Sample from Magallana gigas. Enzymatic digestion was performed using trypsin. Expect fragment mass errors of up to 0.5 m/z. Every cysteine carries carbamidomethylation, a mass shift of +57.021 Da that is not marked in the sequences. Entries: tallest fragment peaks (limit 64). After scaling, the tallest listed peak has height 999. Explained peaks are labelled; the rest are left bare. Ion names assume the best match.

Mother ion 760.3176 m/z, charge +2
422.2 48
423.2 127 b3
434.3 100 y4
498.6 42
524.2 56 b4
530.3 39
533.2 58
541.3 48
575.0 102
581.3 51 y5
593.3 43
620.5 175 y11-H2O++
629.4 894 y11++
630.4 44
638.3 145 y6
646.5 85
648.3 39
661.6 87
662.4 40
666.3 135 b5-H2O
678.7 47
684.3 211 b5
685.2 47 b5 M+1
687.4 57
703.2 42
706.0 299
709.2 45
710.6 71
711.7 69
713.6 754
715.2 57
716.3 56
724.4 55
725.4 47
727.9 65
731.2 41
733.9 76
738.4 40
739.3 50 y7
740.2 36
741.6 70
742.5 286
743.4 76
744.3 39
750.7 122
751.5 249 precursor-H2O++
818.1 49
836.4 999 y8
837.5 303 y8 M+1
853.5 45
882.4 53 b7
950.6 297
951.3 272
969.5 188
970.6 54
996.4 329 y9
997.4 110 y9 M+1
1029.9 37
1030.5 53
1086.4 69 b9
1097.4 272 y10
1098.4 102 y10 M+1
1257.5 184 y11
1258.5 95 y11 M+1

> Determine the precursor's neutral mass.
Using (m/z − 1.00728) × 2, the mass is 1518.621 Da.

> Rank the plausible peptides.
{"YVCTCPTGFSGDR": 0.99}

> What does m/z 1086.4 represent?
m/z: 1086.4 | Ion: b9 | Description: the first 9 residues (YVCTCPTGF), charge 1+

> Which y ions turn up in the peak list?
y4, y5, y6, y7, y8, y9, y10 and y11.